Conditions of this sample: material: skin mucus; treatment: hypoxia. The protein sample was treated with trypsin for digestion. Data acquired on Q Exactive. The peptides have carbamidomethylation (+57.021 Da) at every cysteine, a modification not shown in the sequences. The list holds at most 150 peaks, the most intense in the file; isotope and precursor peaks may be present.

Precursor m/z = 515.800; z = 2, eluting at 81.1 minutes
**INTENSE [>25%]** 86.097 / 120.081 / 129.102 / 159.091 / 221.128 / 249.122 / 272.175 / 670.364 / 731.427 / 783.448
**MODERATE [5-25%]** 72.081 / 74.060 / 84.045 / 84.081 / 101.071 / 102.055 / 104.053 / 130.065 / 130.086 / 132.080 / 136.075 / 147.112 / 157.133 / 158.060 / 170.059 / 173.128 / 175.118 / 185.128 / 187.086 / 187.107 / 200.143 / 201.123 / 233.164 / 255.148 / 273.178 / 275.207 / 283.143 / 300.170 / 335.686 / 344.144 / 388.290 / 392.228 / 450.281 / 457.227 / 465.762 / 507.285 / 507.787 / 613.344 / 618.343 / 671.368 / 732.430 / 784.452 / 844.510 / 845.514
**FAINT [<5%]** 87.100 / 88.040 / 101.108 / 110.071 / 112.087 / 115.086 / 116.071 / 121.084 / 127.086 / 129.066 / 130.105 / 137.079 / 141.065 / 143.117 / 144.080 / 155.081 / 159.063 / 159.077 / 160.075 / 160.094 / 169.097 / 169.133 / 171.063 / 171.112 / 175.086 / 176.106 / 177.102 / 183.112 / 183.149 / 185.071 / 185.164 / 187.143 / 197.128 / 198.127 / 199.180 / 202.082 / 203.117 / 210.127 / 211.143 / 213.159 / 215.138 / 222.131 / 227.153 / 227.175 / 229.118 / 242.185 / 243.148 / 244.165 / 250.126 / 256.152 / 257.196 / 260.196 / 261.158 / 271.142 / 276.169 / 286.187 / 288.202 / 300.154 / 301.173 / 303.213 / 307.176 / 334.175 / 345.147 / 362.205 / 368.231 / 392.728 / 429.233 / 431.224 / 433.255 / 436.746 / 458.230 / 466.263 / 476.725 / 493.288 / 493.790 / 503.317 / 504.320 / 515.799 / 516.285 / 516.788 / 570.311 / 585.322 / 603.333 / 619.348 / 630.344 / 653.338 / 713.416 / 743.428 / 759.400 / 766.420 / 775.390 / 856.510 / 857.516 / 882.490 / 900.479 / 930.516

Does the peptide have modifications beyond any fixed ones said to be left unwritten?
No, there is none to report.

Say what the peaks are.
86.097	imm(L/I)
272.175	a2
159.091	imm(W)
129.102	y1-H2O
731.427	y6
84.081	imm(K-NH3)
147.112	y1
300.170	b2
344.144	internal-IDD
844.510	y7
130.086	y1-NH3
732.430	y6 M+1
275.207	y2
618.343	y5
507.285	prec-NH3++
388.290	y3
457.227	internal-LIDD
273.178	a2 M+1
845.514	y7 M+1
507.787	prec-NH3++ M+1
503.317	y4
87.100	imm(L/I) M+1
160.094	imm(W) M+1
88.040	imm(D)
301.173	b2 M+1
257.196	y2-H2O
130.105	y1-H2O M+1
619.348	y5 M+1
458.230	internal-LIDD M+1
101.108	imm(K)
345.147	internal-IDD M+1
515.799	prec++
713.416	y6-H2O
504.320	y4 M+1

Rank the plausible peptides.
WLIDDLKK
Confidence: almost certain
Other candidates: none
Another precursor seems to contribute: TFLGYFKR (2+), giving y1 175.118, b2 249.122, y2 303.213, b3 362.205, y3 450.281, y4 613.344, y5 670.364, y6 783.448, y7 930.516